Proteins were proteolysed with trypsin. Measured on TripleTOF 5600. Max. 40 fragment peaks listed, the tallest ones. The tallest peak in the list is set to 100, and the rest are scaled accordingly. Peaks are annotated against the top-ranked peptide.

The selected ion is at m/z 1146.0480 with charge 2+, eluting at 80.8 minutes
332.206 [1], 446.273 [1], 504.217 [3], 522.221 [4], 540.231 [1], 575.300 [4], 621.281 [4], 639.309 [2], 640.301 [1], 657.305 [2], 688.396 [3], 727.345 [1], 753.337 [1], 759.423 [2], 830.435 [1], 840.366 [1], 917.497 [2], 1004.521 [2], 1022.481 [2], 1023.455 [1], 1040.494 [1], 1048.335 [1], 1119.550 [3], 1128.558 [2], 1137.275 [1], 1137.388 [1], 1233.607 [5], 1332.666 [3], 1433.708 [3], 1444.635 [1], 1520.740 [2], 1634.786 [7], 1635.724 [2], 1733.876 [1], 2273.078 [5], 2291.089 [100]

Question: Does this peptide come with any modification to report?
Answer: Modifications to report: none.

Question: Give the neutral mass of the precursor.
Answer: In daltons, 2290.081, from (m/z − 1.00728) × 2.

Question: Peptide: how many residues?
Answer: Its length is 22 residues.

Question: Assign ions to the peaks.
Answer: 575.300 y5; 688.396 y6 +I; 759.423 y7 +A; 917.497 y9 +SA; 1004.521 y10 +S; 1119.550 y11 +D; 1233.607 y12 +N; 1332.666 y13 +V; 1433.708 y14 +T; 1520.740 y15 +S; 1634.786 y16 +N; 1733.876 y17 +V; 657.305 b6; 540.231 b5-18; 639.309 b6-18; 753.337 b7-18; 840.366 b8-18; 1040.494 b10-18; 2291.089 prec

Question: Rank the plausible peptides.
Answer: EPETTVNSTVNDSSAAIEDALK, probability 99%

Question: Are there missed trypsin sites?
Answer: No.

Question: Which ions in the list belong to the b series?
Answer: b6.

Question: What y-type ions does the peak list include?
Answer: y5, y6, y7, y9, y10, y11, y12, y13, y14, y15, y16 and y17.

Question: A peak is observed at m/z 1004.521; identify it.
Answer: The signal at m/z 1004.521 corresponds to y10, namely the last 10 residues (SSAAIEDALK), charge 1+.